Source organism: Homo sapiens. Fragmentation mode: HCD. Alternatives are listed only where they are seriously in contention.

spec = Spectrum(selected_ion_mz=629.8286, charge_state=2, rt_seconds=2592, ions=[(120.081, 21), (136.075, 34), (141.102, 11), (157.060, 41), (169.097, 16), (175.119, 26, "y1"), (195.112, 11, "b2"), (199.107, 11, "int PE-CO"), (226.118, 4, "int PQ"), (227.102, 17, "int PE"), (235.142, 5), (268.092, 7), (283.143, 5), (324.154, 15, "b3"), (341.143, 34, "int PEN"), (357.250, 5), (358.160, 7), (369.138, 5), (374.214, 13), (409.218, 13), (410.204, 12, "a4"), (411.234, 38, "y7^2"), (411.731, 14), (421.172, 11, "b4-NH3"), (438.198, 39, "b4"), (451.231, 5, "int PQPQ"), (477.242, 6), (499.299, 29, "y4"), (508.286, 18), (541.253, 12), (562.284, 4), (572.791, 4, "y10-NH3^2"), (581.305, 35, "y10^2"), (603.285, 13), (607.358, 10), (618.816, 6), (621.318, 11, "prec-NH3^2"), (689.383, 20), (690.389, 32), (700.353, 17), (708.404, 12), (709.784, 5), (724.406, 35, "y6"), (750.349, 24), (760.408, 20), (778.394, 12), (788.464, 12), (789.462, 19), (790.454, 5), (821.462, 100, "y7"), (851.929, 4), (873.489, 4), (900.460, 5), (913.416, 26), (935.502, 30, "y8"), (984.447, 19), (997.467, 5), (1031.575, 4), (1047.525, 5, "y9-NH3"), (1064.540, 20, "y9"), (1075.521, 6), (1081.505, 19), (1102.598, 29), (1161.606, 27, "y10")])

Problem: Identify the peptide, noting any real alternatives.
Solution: PPENPPQPQVR - confident

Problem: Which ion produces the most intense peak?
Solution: The peak at m/z 821.462 is assigned to y7, which represents the last 7 residues (PPQPQVR), charge 1+.

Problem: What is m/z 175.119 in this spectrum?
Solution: m/z 175.119 is identified as y1, representing the last residue (R), charge 1+.

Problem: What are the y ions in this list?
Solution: y1, y4, y6, y7, y8, y9 and y10.

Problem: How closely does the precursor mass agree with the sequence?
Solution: The calculated m/z is 629.8306, so the error is -3.1 ppm.